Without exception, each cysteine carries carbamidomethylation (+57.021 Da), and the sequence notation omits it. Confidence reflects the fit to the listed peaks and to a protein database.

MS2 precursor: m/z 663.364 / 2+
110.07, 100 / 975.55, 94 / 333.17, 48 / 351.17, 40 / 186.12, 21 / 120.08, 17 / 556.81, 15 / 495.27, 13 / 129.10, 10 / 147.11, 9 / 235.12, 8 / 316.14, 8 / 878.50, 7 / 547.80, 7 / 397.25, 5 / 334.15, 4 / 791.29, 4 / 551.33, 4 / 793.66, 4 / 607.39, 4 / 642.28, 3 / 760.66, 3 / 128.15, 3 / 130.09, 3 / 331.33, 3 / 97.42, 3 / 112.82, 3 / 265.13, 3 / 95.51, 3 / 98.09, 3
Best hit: NVHPTVVVEGFK - 90%
Mods: none | Formula: C61H96N16O17 | Monoisotopic mass: 1324.7139 Da | Explained intensity: 85% | Bonds covered: 4 of 11 | Stretches of unproven order: N1-V2, T5-F11
Peak annotations: 147.11 -> y1, 878.50 -> y8, 975.55 -> y9, 556.81 -> y10++, 351.17 -> b3, 129.10 -> y1-H2O, 130.09 -> y1-NH3, 547.80 -> y10-H2O++, 333.17 -> b3-H2O, 186.12 -> a2, 235.12 -> int(HP), 397.25 -> int(PTVV), 110.07 -> imm H, 120.08 -> imm F

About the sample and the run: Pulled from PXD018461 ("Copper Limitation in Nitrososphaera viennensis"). In terms of species, the sample is from Nitrososphaera viennensis EN76. Sample conditions: strain: EN76; material: cells; treatment: copper limitation (TETA chelator); time: 13 days; extract: TRIzol protein extract. Proteins were subjected to digestion with trypsin. The mass spectrometer used for acquisition was Q Exactive Plus. Note that fragments of known charge are reported as if singly charged.